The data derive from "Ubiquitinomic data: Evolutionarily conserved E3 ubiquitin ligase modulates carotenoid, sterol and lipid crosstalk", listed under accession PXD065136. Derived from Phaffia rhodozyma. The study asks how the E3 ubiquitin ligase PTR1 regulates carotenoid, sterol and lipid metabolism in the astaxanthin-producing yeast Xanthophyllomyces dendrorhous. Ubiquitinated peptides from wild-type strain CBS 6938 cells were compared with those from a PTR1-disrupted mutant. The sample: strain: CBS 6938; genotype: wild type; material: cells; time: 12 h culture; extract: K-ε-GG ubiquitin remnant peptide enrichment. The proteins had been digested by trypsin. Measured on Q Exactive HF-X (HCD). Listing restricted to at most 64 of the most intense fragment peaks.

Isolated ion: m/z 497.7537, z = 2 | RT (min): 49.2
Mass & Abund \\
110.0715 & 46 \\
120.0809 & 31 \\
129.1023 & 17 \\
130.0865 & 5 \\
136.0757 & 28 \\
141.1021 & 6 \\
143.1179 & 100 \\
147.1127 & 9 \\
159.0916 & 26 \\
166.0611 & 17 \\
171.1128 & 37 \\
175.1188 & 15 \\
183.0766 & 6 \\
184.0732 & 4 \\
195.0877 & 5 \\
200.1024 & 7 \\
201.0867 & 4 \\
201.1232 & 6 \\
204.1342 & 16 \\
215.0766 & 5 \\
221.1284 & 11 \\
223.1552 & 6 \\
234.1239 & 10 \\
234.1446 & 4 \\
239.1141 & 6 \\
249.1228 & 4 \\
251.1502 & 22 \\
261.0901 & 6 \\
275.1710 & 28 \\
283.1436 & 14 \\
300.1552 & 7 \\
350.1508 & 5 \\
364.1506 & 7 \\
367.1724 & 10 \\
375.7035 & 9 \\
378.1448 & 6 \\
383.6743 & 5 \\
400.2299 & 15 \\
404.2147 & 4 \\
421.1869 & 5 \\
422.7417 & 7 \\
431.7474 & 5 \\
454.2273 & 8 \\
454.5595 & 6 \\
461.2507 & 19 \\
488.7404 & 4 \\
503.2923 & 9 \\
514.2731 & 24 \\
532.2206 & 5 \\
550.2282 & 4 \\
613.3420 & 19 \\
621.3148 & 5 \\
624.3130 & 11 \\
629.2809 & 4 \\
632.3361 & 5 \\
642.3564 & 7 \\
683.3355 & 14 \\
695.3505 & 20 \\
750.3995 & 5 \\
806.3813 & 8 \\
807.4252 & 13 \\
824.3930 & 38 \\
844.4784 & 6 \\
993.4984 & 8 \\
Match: AVEAYWAGK
P(correct): 99%
Lower-ranked matches: none found
Calculated mass: 993.4920 Da
Precursor error: +0.9 ppm
Cleavages seen: 7 of 8
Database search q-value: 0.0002
Protein match: 5-methyltetrahydropteroyltriglutamate--homocysteine S-methyltransferase (A0A0F7SQW7)
Location: 21-29
Measured neutral mass: 993.493 Da
Order not fixed by the main ion series: A1-V2
Annotation:
m/z 147.1127: y1
m/z 204.1342: y2
m/z 275.1710: y3
m/z 461.2507: y4
m/z 624.3130: y5
m/z 695.3505: y6
m/z 824.3930: y7
m/z 171.1128: b2
m/z 300.1552: b3
m/z 129.1023: y1-H2O
m/z 130.0865: y1-NH3
m/z 806.3813: y7-H2O
m/z 143.1179: a2
m/z 183.0766: int(EA-H2O)
m/z 201.0867: int(EA)
m/z 350.1508: int(YW)
m/z 364.1506: int(EAY)
m/z 421.1869: int(AYW)
m/z 550.2282: int(EAYW)
m/z 136.0757: Imm-Y
m/z 159.0916: Imm-W
Probable co-eluting peptide: IHTFWGHVNPQR (3+), giving y1 175.1188, b2 251.1502, y3 400.2299, y4 514.2731, y5 613.3420, y6 750.3995, y7 807.4252, y8 993.4984